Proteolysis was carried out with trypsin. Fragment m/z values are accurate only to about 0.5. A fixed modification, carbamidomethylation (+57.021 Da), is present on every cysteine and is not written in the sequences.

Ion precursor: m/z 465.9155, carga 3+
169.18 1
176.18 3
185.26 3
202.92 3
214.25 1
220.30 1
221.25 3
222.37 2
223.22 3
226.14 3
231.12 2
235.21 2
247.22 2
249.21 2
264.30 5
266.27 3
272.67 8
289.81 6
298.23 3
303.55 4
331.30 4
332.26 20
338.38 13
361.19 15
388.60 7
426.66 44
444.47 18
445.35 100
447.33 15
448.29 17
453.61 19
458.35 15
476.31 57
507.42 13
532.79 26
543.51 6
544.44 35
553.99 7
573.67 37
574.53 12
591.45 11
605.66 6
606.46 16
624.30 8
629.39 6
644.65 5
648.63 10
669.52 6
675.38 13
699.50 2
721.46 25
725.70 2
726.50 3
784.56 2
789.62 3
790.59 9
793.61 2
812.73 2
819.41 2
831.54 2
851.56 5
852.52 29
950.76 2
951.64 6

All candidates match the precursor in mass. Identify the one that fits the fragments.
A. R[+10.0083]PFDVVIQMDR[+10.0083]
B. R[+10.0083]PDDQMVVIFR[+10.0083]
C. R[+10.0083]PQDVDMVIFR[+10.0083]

C, R[+10.0083]PQDVDMVIFR[+10.0083]. How many b and y ions does each candidate match? 3 for A, 14 for B and 20 for C.

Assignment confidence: 99%
Annotated peaks:
445.35 y3
476.31 b8^2
426.66 b7^2
544.44 y4
852.52 b7
532.79 b9^2
721.46 b6
332.26 y2
606.46 b5 or b10^2
361.19 b6^2
675.38 y5
507.42 b4
338.38 y5^2
790.59 y6
951.64 b8
264.30 b2
185.26 y1
223.22 y3^2